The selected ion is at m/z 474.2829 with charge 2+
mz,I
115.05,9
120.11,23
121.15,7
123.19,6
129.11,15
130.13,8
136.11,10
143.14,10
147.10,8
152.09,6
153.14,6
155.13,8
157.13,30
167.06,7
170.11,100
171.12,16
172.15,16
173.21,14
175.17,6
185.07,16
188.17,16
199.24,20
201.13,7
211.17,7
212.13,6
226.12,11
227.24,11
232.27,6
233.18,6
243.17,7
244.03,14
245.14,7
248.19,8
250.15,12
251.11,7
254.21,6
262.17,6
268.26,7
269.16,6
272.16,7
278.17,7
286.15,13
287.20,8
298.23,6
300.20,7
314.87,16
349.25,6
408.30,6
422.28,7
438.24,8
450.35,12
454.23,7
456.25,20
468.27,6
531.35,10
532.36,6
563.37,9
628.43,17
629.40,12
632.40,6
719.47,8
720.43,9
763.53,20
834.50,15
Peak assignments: 147.10: y1 +K; 278.17: y2 +M; 349.25: y3 +A; 450.35: y4 +T; 563.37: y5 +L; 763.53: y7 +SI; 834.50: y8 +A; 185.07: b2 +LA; 272.16: b3 +S; 129.11: y1-H2O; 167.06: b2-H2O; 254.21: b3-H2O; 157.13: a2; 244.03: a3
Matches:
  LASILTAMK, 0.99
Chemical formula: C42H78N10O12S
Observed mass: 946.551 Da
Stretches of unproven order: none

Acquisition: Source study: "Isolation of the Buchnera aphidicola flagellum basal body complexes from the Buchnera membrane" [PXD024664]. The specimen is from Buchnera aphidicola str. APS (Acyrthosiphon pisum). Tests a procedure to isolate flagellum basal body complexes from the membrane of the aphid endosymbiont Buchnera aphidicola. Samples were taken at five successive purification steps (lysate, pH 10, first spin, third spin, final pellet) and analysed by proteomics to follow the enrichment of flagellum-related proteins. The sample: strain: APS (symbiont of Acyrthosiphon pisum); material: Buchnera cells isolated from pea aphids; host: Acyrthosiphon pisum line LSR1, 4th instar. The protease used was trypsin. The spectra were recorded on Orbitrap Fusion. Fragment tolerance: 0.5 m/z.